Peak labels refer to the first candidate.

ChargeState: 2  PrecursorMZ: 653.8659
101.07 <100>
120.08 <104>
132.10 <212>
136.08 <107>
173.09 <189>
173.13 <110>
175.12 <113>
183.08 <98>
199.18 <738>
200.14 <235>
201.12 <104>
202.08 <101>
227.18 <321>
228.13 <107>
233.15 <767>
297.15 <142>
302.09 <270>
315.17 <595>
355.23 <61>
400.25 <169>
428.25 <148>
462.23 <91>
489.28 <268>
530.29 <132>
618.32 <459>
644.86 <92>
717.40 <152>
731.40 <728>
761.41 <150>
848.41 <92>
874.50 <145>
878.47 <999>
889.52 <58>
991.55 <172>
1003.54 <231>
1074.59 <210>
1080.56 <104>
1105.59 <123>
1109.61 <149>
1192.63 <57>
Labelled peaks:
y1 +L 132.10
y2 +T 233.15
y9 1080.56
b2 +LL 227.18
b3 +Q 355.23
b6 +DKY 761.41
b7 +I 874.50
b8 +E 1003.54
b9 +A 1074.59
a2 199.18
precursor-H2O++ 644.86
imm Q 101.07
imm Y 136.08
Best hit: LLQDKYIEATL - 0.95
Molecular formula: C60H99N13O19; Calculated monoisotopic mass: 1305.7180 Da; Precursor error: -0.6 ppm; Share of listed intensity explained: 35%; Cleavages seen: 7 of 10; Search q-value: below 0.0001; Organism: Liquorilactobacillus hordei; Observed mass: 1305.717 Da; Residues whose order the peaks leave open: D4-Y6
Further peaks fit a co-eluting peptide: LSNLFIESNIR/2 at m/z 653.36, with y1 175.12, b2 201.12, b3 315.17, b4 428.25, y4 489.28, y5 618.32, y6 731.40, y7 878.47, y8 991.55, y10 1192.63

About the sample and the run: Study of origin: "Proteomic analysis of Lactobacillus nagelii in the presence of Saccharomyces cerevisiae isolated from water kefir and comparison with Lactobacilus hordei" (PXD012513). Experimental condition: organism: Liquorilactobacillus hordei; strain: TMW 1.1822; material: whole culture cells; treatment: none (single culture); time: 10 hour; medium: water kefir medium. The protease used was trypsin. Acquisition: HCD on Q Exactive HF.